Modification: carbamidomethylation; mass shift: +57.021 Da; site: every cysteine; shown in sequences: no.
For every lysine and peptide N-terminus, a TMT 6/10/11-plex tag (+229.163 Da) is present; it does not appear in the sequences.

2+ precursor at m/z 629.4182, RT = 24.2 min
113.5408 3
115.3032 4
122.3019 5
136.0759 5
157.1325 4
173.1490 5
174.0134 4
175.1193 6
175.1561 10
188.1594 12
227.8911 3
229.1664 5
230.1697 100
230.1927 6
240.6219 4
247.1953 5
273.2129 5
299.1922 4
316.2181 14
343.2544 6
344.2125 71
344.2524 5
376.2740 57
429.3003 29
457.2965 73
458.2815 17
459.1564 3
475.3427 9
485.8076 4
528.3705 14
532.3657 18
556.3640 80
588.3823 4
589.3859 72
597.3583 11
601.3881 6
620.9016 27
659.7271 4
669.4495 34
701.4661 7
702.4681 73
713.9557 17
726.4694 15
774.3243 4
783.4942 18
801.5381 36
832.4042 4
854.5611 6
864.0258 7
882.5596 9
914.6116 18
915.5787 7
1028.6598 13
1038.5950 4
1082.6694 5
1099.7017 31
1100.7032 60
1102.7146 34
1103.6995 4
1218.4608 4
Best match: LNVLNVK, leaning, 65% or LVNLNVK, doubtful, 10%
The peaks leave doubt about the order of one residue pair.
Marked peaks (first sequence):
230.1697,tag ion
343.2544,b1
376.2740,y1
429.3003,a2
457.2965,b2
475.3427,y2
528.3705,a3
556.3640,b3
589.3859,y3
620.9016,p-17^2+
669.4495,b4
702.4681,y4
783.4942,b5
801.5381,y5
854.5611,a6
882.5596,b6
915.5787,y6

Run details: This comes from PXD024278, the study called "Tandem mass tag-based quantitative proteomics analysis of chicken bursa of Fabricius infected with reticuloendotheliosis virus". The biological material was derived from Gallus gallus. Sample details: strain: specific-pathogen-free chicken; material: bursa of Fabricius; fraction: 5. Cleaved with trypsin. Spectra were recorded on Q Exactive Plus using HCD fragmentation.